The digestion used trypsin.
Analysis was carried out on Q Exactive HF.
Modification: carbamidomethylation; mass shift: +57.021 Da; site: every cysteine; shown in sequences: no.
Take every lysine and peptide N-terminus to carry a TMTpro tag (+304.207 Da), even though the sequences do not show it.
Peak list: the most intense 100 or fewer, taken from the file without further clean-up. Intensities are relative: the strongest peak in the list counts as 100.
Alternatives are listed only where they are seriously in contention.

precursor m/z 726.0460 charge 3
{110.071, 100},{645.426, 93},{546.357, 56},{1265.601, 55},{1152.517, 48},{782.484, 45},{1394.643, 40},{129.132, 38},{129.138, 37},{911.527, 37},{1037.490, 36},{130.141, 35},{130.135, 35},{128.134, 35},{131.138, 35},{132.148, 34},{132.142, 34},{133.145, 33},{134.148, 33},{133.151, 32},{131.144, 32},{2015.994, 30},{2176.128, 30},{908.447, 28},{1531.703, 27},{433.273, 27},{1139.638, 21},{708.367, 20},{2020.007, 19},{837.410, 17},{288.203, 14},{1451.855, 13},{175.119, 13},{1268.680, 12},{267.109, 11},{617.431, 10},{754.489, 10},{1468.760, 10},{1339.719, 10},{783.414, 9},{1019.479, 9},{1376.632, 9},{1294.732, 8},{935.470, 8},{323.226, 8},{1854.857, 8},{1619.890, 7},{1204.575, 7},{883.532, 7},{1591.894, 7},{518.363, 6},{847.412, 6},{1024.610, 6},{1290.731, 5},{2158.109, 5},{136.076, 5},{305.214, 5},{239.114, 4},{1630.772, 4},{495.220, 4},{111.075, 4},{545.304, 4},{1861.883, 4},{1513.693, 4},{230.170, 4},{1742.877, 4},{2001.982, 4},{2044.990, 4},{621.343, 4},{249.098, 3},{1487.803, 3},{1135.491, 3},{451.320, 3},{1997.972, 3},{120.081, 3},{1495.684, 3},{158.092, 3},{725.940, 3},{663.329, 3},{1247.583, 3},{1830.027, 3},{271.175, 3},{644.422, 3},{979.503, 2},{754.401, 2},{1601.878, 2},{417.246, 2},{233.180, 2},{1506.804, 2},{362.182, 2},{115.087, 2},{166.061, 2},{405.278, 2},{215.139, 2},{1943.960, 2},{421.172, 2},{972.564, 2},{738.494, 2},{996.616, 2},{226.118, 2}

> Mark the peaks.
110.071 immonium H, 111.075 immonium H isotope, 128.134 reporter ion, 129.132 reporter ion, 129.138 reporter ion, 130.135 reporter ion, 130.141 reporter ion, 131.138 reporter ion, 131.144 reporter ion, 132.142 reporter ion, 132.148 reporter ion, 133.145 reporter ion, 133.151 reporter ion, 134.148 reporter ion, 136.076 immonium Y, 158.092 y1-NH3, 175.119 y1, 239.114 int. HE-CO, 249.098 int. HE-H2O, 267.109 int. HE, 271.175 y2-NH3, 288.203 y2, 305.214 tag ion, 405.278 a1, 417.246 y3, 421.172 int. EYQ, 433.273 b1, 495.220 int. HELD, 518.363 a2, 545.304 y4, 546.357 b2, 617.431 a3, 645.426 b3, 708.367 y5, 754.489 a4, 782.484 b4, 837.410 y6, 883.532 a5, 908.447 y7, 911.527 b5, 996.616 a6, 1019.479 y8-H2O, 1024.610 b6, 1037.490 y8, 1135.491 y9-NH3, 1139.638 b7, 1152.517 y9, 1247.583 y10-H2O, 1265.601 y10, 1268.680 b8, 1339.719 b9, 1376.632 y11-H2O, 1394.643 y11, 1468.760 b10, 1513.693 y12-H2O, 1531.703 y12, 1630.772 y13, 2176.128 precursor

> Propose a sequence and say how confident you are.
QLVHELDEAEYQEIR
Estimated confidence: 99%
Other contenders: n/a